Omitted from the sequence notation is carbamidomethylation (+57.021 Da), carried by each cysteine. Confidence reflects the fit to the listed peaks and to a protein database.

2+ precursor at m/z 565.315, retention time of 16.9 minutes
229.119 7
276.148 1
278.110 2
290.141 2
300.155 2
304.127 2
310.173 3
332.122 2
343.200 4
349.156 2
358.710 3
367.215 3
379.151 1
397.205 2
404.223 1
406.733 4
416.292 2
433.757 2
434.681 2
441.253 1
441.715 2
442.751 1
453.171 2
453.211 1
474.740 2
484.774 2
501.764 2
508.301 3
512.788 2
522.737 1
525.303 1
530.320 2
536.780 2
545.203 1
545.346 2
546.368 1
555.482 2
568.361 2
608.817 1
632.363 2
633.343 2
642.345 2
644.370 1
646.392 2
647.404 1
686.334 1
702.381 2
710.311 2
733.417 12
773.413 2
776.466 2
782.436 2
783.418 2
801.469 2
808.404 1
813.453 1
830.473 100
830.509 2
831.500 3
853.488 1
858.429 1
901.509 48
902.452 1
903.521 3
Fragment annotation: {"b2": 229.119, "b3": 300.155, "y6(2+)": 367.215, "b4": 397.205, "y7-H2O(2+)": 406.733, "y3": 416.292, "y8-NH3(2+)": 442.751, "y4": 545.346, "y5": 646.392, "y6": 733.417, "y7-NH3": 813.453, "y7": 830.473, "y8": 901.509}
Candidate: DIAPSTELRK, probability 0.99
Modified residues: none
Elemental formula: C48H84N14O17
Intensity explained: 67%
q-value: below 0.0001
Protein: Uroporphyrin-III C-methyltransferase (BruAb2_0745, Q577N7)
Position in protein: 44-53
Organism: Brucella abortus
Order taken from the database: D1-I2, L8-K10

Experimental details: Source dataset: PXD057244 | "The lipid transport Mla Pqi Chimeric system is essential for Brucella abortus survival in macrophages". The sample originates from Brucella abortus. Sample conditions: material: cell lysate; extract: Strep-tag affinity pull-down of MpcA (MagStrep XT beads). Protein digestion was performed with trypsin. Measurements were performed with timsTOF Pro as the instrument.